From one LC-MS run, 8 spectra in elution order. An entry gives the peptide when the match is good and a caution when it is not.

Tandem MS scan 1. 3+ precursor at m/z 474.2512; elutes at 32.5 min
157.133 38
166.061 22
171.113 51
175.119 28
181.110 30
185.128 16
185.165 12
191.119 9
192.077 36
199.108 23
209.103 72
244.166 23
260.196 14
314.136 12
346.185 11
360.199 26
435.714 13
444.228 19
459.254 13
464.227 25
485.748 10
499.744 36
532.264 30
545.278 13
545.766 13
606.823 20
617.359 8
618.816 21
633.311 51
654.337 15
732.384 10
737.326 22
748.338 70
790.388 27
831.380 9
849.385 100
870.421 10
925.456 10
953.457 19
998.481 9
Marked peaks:
157.133 a2
185.128 b2
244.166 y2
459.254 y8(2+)
545.278 y10(2+)
617.359 y5
618.816 y11(2+)
654.337 y12(2+)
732.384 y6
Peptide: LAFGDGKDK(cam)TSPK
Certainty: favoured, 70%
Could also be: none

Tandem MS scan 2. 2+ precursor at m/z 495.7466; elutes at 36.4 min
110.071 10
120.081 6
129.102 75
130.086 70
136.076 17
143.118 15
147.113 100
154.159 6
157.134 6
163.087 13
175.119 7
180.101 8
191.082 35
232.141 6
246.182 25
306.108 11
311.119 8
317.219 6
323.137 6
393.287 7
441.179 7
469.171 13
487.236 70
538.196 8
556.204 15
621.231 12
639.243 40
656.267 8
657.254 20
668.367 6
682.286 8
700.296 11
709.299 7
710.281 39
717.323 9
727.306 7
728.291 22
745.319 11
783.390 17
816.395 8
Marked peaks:
129.102 y1-H2O
130.086 y1-NH3
136.076 Y immonium
147.113 y1
246.182 y2
306.108 b3-NH3
317.219 y3
323.137 b3
469.171 b4-NH3
487.236 parent-NH3(2+)
556.204 b5-NH3
656.267 b6-H2O
657.254 b6-NH3
668.367 y6
717.323 a7
727.306 b7-H2O
728.291 b7-NH3
745.319 b7
Peptide: KGDYSTAVK with a sodium ion in place of a proton (+21.982 Da) (unlocalised)
Certainty: probable, 90%
Could also be: none
Source protein: Stress-induced-phosphoprotein 1 (HOP, Q5CCL7); Organism: Bombyx mori

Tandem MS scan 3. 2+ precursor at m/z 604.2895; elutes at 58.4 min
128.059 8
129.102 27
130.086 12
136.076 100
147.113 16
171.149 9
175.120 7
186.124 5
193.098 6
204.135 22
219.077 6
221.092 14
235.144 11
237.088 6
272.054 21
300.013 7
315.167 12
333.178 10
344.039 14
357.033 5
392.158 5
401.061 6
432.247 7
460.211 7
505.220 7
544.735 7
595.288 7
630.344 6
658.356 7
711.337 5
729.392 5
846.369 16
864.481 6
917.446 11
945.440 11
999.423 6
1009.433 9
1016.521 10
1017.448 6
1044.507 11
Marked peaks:
136.076 Y immonium
171.149 a2
175.120 y1
392.158 internal-YGGN
460.211 y4
505.220 y10(2+)
595.288 parent-H2O(2+)
846.369 y9
1009.433 y10
Peptide: VVYGGNSAD(-h2o)STR
Certainty: outside chance, 15%
Could also be: VVYGGNSADST(-h2o)R (outside chance, 10%); VVYGGNSADS(-h2o)TR (outside chance, 10%)
The doubt is over which residue is modified.

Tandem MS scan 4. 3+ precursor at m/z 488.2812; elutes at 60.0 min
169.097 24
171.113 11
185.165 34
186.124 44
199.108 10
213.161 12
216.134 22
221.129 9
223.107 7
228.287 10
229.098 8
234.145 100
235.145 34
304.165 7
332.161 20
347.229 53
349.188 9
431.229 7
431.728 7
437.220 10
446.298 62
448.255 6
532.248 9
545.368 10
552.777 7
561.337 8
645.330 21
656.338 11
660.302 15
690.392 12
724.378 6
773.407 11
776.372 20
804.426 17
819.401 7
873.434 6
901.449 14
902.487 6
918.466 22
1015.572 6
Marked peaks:
185.165 internal-VL-CO
213.161 internal-VL
216.134 y2-H2O
234.145 y2
235.145 a2
347.229 y3
349.188 internal-YK(cam)
431.229 b3-NH3
446.298 y4
448.255 b3
545.368 y5
561.337 b4
690.392 b5
804.426 b6
901.449 b7-NH3
902.487 y8
918.466 b7
1015.572 y9
Peptide: VYK(cam)LENNVVLSK
Certainty: uncertain, 50%
Could also be: (cam)-VYKLENNVVLSK (outside chance, 20%)
The doubt is over which residue is modified.

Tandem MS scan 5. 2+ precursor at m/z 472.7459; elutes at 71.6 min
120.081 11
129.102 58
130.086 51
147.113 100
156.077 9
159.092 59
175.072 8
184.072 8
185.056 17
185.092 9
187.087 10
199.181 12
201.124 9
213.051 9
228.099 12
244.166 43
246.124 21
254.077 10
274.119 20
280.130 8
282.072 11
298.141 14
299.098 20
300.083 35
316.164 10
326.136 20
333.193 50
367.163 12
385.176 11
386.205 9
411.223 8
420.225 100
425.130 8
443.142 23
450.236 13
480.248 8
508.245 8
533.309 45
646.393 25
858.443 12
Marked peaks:
129.102 y1-H2O
130.086 y1-NH3
147.113 y1
159.092 W immonium
184.072 b2-H2O
185.056 b2-NH3
201.124 internal-IS
246.124 internal-SW-CO
274.119 internal-SW
280.130 internal-SD(-h2o)L-H2O
282.072 b3-NH3
298.141 internal-SD(-h2o)L
299.098 b3
316.164 y2-NH3
333.193 y2
411.223 internal-SD(-h2o)LI
420.225 y3
508.245 b5-NH3
533.309 y4
646.393 y5
Peptide: NSD(-h2o)LISWK
Certainty: favoured, 70%
Could also be: NS(-h2o)DLISWK (outside chance, 15%)
The doubt is over which residue is modified.

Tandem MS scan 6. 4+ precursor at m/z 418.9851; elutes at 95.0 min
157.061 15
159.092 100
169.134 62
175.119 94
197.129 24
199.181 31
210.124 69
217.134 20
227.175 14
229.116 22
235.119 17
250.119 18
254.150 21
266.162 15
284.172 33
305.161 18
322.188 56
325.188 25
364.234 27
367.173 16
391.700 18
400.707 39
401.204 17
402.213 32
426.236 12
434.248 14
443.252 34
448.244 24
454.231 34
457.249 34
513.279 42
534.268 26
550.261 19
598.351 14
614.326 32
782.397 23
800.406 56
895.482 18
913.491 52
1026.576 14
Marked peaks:
175.119 y1
199.181 a2
210.124 y3(2+)
227.175 b2
235.119 internal-HP
305.161 y2-NH3
322.188 y2
364.234 b3
391.700 b7-H2O(2+)
400.707 b7(2+)
402.213 y3-NH3
448.244 b8-H2O(2+)
457.249 b8(2+)
534.268 y4
550.261 internal-PHN(deam)SL
598.351 b5
782.397 b7-H2O
800.406 b7
895.482 b8-H2O
913.491 b8
1026.576 b9
Peptide: ILHPHN(deam)SLLLDPFR
Certainty: probable, 95%
Could also be: none
Molecular formula: C78H121N21O20; Calculated monoisotopic mass: 1671.9097 Da; Error: +1.0 ppm; Matched intensity: 56%; Cleavages seen: 10 of 13; Source protein: Serine protease nudel (692672, A0A8R2C6P3); Organism: Bombyx mori

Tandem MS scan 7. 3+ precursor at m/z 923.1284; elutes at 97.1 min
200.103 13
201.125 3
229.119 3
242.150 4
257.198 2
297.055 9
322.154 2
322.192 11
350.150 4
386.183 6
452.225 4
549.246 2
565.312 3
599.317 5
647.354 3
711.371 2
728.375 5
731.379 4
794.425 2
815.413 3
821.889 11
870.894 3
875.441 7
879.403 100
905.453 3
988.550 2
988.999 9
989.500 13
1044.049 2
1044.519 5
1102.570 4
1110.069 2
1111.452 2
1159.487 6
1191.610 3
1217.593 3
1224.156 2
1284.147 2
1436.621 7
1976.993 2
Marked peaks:
200.103 b2
386.183 b3
452.225 y3
549.246 b4
565.312 y4
728.375 y5
875.441 y6
905.453 y13(2+)
989.500 y15(2+)
1044.519 y16-H2O(2+)
1102.570 y8
1110.069 y17(2+)
1191.610 y18(2+)
1217.593 y9
Peptide: AQWYLQPAKYDK(cm)DNLFYIYNR
Certainty: outside chance, 20%
Could also be: AQWYLQPAK(cm)YDKDNLFYIYNR (outside chance, 20%)
The doubt is over which residue is modified.

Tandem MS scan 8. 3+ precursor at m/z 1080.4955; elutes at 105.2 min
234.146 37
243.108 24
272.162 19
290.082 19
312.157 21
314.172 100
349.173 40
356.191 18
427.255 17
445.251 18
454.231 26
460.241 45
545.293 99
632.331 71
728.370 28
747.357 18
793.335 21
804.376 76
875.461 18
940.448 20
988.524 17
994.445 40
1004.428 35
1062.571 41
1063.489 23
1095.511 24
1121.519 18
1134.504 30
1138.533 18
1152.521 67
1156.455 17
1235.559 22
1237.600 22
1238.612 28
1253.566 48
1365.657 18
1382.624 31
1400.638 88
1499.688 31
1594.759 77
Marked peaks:
234.146 y2
243.108 internal-QN
272.162 internal-LSA
312.157 internal-PVD
314.172 b3
349.173 y3
427.255 b4
545.293 y5
632.331 y6
747.357 y7
804.376 y8
994.445 y9
1095.511 y10
1134.504 y11-H2O
1152.521 y11
1235.559 y12-H2O
1253.566 y12
1382.624 y13-H2O
1400.638 y13
1499.688 y14
Peptide: VVDLSASFEGSQDQNYVFTGTW(kyn)GDSPVDSK
Certainty: uncertain, 40%
Could also be: none

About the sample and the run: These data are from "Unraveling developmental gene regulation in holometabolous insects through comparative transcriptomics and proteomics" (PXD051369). Biological source: Bombyx mori. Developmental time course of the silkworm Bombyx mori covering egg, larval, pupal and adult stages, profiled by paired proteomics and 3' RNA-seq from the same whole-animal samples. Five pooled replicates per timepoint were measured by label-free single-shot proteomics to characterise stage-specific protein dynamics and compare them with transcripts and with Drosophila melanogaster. Recorded for this sample: material: whole animal; time: egg, freshly laid (white); stage: egg. The proteins had been digested by trypsin. Spectra were acquired by HCD fragmentation; the instrument was Orbitrap Exploris 480.